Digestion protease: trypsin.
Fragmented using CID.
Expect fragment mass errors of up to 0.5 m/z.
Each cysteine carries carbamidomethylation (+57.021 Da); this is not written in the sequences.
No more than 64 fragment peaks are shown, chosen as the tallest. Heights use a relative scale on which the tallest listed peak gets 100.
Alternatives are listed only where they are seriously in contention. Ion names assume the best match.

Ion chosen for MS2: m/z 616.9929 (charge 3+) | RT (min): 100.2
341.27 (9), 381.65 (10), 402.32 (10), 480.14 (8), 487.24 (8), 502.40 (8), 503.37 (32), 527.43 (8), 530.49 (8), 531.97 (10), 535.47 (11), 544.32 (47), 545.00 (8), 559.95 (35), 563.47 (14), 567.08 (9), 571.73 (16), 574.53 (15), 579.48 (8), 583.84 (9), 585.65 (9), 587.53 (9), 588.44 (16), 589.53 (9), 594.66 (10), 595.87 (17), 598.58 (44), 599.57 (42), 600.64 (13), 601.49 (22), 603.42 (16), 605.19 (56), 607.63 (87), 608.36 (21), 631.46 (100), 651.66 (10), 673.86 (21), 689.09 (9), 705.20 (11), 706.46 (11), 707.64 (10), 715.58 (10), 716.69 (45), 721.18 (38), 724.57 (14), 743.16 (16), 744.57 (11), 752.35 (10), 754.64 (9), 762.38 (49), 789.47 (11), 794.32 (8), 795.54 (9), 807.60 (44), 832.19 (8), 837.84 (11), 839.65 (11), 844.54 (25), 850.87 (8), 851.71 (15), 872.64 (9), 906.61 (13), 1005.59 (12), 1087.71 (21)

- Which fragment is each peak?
  341.27 b3 | 402.32 y3 | 480.14 b8 2+ | 503.37 y4 | 535.47 b9-H2O 2+ | 544.32 b9 2+ | 574.53 y5 | 603.42 b5 | 631.46 y6 | 673.86 b12 2+ | 715.58 b13-H2O 2+ | 724.57 b13 2+ | 762.38 y7 | 844.54 b7 | 1005.59 y9 | 1087.71 b9

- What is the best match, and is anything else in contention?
  KVIDFLQNEMGATNIR (confidence 0.99)

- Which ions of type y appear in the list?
  y3, y4, y5, y6, y7 and y9.